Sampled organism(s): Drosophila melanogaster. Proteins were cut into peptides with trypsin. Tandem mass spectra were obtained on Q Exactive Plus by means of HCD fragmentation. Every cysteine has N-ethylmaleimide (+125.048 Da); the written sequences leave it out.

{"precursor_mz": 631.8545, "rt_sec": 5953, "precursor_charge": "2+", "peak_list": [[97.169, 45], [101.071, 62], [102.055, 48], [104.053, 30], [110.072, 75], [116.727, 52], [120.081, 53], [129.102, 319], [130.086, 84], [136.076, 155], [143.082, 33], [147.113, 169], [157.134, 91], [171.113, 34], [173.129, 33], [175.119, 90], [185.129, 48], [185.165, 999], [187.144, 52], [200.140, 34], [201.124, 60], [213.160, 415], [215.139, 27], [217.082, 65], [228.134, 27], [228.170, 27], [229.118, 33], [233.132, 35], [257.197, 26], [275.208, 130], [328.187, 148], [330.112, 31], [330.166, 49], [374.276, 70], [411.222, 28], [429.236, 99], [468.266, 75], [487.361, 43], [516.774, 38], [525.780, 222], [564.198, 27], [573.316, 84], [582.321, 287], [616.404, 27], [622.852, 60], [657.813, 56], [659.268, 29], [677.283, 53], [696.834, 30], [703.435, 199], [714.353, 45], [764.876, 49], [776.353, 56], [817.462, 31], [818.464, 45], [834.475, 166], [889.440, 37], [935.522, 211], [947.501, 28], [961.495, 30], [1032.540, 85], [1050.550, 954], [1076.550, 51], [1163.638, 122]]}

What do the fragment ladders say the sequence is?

Neutral precursor mass: 1261.694 Da, from m/z 631.8545 at charge 2+.

y series from the C-terminal end, starting value H2O + H+ (19.018):
y1 147.113: +128.095 = K
y2 275.208: +128.095 = K
y3 374.276: +99.068 = V
y4 487.361: +113.085 = L/I
y5 616.404: +129.043 = E
y6 703.435: +87.031 = S
y7 834.475: +131.040 = M
y8 935.522: +101.047 = T
y9 1050.550: +115.028 = D
y10 1163.638: +113.088 = L/I
From: last y ion; to: whole peptide (MH+); difference: 99.06 = V

b ladder, starting at 1.007 for a proton, read from the N-terminus:
b2 213.160: +212.153 = tentatively L/I + V, order unknown
b3 328.187: +115.027 = D
b4 429.236: +101.049 = T
b 776.353: +347.117 = an unresolved gap
b 889.440: +113.087 = L/I
What remains between the final b ion and the whole peptide (MH+, less water)? 355.25 = an unresolved gap

Match = VLDTMSEIVKK, mass (calc.) = 1261.695 Da. The mass differences alone cannot distinguish L from I.

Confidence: 99%
Labelled peaks: Imm-E = 102.055 | Imm-M = 104.053 | y1-H2O = 129.102 | y1-NH3 = 130.086 | y1 = 147.113 | a2 = 185.165 | internal LD-CO = 201.124 | b2 = 213.160 | internal DT = 217.082 | internal VK = 228.170 | internal LD = 229.118 | y2-H2O = 257.197 | y2 = 275.208 | b3 = 328.187 | internal LDT = 330.166 | y3 = 374.276 | b4-H2O = 411.222 | b4 = 429.236 | y8++ = 468.266 | y4 = 487.361 | y9-H2O++ = 516.774 | y9++ = 525.780 | y10-H2O++ = 573.316 | y10++ = 582.321 | y5 = 616.404 | p-H2O++ = 622.852 | y6 = 703.435 | b7 = 776.353 | y7 = 834.475 | b8 = 889.440 | y8 = 935.522 | y9-H2O = 1032.540 | y9 = 1050.550 | y10 = 1163.638